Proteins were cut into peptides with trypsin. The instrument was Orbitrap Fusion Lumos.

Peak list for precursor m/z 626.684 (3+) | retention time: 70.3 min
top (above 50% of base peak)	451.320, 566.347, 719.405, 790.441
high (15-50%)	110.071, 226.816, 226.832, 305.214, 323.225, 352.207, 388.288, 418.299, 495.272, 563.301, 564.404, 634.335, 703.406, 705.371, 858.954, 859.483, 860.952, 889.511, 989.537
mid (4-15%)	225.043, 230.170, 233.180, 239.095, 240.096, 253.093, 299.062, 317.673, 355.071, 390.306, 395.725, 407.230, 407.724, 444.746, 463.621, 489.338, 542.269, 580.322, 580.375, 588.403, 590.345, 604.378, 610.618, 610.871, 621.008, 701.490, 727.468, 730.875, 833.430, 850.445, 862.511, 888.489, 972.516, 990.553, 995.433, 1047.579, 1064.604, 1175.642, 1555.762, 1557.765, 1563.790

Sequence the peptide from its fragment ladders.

With a charge of 3+, the precursor at m/z 626.684 amounts to 1877.030 Da as a neutral molecule.

y series read C-terminus first; origin at water plus a proton (19.018):
y1 451.320: +432.302 = K(+304.21)
y2 566.347: +115.027 = D
y3 703.406: +137.059 = H
y5 888.489: +185.083 = tentatively A + N, or G + Q, order unknown
y6 989.537: +101.048 = T
How far from the last y ion to MH+? 888.50 = residues left unassigned

b series, reading in from the N-terminus, initial value a proton (1.007):
b1 418.299: +417.292 = L/I with the terminal +304.21
b2 604.378: +186.079 = W
b3 719.405: +115.027 = D
b4 790.441: +71.036 = A
b5 889.511: +99.070 = V
b6 990.553: +101.042 = T
b7 1047.579: +57.026 = G
b8 1175.642: +128.063 = Q
Step from the last b ion to MH+ less water: 684.38 = residues left unassigned

Sequence matched: [TMTpro]-LWDAVTGQHDK[TMTpro] (theoretical mass 1877.029 Da). Telling L from I takes more than these masses.

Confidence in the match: 0.99
Ions assigned: 110.071 immonium H, 253.093 internal HD, 305.214 whole tag, 352.207 y(3)++, 390.306 a(1)+, 407.230 y(4)-H2O++, 407.724 y(4)-NH3++, 418.299 b(1)+, 444.746 y(5)++, 451.320 y(1)+, 495.272 y(6)++, 566.347 y(2)+, 580.322 y(8)++, 604.378 b(2)+, 621.008 parent-NH3+++, 703.406 y(3)+, 719.405 b(3)+, 730.875 y(10)++, 790.441 b(4)+, 888.489 y(5)+, 889.511 b(5)+, 972.516 y(6)-NH3+, 989.537 y(6)+, 990.553 b(6)+, 1047.579 b(7)+, 1175.642 b(8)+